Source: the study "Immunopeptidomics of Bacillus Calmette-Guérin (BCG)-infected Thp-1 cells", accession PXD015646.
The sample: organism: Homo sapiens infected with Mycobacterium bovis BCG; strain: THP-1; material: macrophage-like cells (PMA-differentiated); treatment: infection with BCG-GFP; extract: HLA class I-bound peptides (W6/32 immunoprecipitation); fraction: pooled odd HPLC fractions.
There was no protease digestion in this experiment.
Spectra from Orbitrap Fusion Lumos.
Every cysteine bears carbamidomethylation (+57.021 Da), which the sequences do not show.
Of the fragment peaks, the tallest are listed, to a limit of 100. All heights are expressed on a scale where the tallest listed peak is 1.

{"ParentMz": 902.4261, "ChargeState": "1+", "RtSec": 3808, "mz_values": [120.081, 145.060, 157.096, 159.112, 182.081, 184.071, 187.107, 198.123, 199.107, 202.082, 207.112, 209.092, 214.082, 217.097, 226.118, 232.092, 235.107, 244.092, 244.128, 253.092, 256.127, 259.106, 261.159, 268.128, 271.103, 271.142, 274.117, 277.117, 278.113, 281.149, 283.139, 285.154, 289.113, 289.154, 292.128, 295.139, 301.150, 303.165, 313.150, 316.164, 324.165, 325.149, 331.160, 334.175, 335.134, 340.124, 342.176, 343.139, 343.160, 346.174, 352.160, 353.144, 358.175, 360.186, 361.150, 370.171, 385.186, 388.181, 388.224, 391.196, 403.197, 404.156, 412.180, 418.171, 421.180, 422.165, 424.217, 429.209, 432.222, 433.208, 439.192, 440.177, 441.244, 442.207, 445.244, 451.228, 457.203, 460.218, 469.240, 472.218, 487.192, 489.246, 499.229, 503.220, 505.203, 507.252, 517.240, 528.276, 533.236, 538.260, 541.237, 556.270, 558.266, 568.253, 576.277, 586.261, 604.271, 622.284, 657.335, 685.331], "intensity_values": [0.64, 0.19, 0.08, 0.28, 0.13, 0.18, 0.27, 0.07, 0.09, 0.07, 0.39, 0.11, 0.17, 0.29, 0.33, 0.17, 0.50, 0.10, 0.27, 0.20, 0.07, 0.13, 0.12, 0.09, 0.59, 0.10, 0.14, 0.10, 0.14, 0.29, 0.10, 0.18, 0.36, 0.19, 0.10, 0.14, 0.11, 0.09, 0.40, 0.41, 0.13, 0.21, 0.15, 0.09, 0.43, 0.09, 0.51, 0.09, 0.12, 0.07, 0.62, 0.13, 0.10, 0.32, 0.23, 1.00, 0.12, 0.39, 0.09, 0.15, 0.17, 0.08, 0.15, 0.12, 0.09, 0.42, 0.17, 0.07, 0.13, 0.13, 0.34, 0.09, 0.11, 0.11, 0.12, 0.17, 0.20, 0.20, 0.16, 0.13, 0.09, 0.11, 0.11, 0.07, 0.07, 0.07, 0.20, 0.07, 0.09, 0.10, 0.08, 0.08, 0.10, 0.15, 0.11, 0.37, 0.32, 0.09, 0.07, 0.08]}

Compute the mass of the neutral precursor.
Multiplying (m/z − 1.00728) by 1 gives a neutral mass of 901.419 Da.

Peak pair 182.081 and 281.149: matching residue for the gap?
A residue mass of 99.068, that of valine (V), matches the observed gap of 99.068.

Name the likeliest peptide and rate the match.
#1 FSVGSGSVY	0.98

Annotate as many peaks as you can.
120.081,imm F
235.107,b2
207.112,a2
604.271,b7-18
281.149,y2
460.218,b5-18
517.240,b6-18
391.196,b4
182.081,y1
334.175,b3
622.284,b7

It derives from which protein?
Proteasome subunit beta type-5 (PSMB5, P28074, Homo sapiens), residues 185 to 193.

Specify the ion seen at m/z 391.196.
It is b4 at m/z 391.196: the first 4 residues (FSVG), charge 1+.

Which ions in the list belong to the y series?
y1 and y2.